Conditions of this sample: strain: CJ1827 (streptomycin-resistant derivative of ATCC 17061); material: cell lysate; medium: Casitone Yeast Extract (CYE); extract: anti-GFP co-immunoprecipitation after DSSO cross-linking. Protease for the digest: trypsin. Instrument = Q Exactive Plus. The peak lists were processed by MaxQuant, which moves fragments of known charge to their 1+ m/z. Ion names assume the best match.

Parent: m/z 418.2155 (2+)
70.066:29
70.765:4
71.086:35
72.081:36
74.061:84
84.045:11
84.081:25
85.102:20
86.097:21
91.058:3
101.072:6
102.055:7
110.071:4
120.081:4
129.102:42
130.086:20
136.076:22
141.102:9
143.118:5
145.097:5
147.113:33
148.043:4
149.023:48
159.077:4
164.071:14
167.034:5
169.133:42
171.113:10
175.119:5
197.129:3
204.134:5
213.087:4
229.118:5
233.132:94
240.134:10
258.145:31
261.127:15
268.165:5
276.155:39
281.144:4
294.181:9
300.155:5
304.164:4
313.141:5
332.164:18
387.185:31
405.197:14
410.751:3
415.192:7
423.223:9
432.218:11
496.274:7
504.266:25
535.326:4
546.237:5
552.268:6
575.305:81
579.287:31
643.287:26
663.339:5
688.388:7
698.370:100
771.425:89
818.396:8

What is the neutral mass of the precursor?
Mass (neutral) 834.416 Da, computed as (m/z − 1.00728) × 2.

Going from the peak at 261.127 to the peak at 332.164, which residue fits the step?
The two peaks differ by 71.037; this matches alanine (A), residue mass 71.037.

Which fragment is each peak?
a2: 233.13
y5: 575.31
y1-H2O: 129.10
y2: 276.16
immonium V: 72.08
y1: 147.11
y3-H2O: 387.19
y2-H2O: 258.15
immonium K-NH3: 84.08
y4: 504.27
immonium L/I: 86.10
y1-NH3: 130.09
b3: 332.16
b2: 261.13
y3: 405.20
immonium E-H2O: 84.05
immonium E: 102.06
y6: 688.39
b5-CH4SO: 496.27
b3-CH4SO: 268.17
int(AVE): 300.16
b2-CH4SO: 197.13

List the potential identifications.
1. M(+15.99)IAVEEK (confident)